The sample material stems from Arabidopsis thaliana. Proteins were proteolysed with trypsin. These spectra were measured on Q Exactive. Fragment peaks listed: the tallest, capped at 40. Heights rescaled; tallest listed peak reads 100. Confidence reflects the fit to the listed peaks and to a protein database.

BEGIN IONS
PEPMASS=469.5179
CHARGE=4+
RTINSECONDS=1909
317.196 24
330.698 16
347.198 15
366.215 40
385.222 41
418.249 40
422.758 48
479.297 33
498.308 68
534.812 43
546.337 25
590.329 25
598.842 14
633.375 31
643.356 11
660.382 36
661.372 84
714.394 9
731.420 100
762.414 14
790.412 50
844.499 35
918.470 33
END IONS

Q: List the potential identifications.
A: IRDLYEQLIANKATAR, 99%

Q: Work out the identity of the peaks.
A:
y_6++ 330.698
y_3+ 347.198
y_7++ 366.215
b_3+ 385.222
y_4+ 418.249
y_8++ 422.758
y_9++ 479.297
b_4+ 498.308
y_10-NH3++ 534.812
y_5+ 546.337
y_11-H2O++ 598.842
a_5+ 633.375
b_5-H2O+ 643.356
y_6+ 660.382
b_5+ 661.372
y_7-NH3+ 714.394
y_7+ 731.420
a_6+ 762.414
b_6+ 790.412
y_8+ 844.499
b_7+ 918.470

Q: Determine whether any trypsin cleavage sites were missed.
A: 2 missed: after R2 and K12.

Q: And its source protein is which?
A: Phosphoribulokinase, chloroplastic (At1g32060, P25697), residues 375 to 390.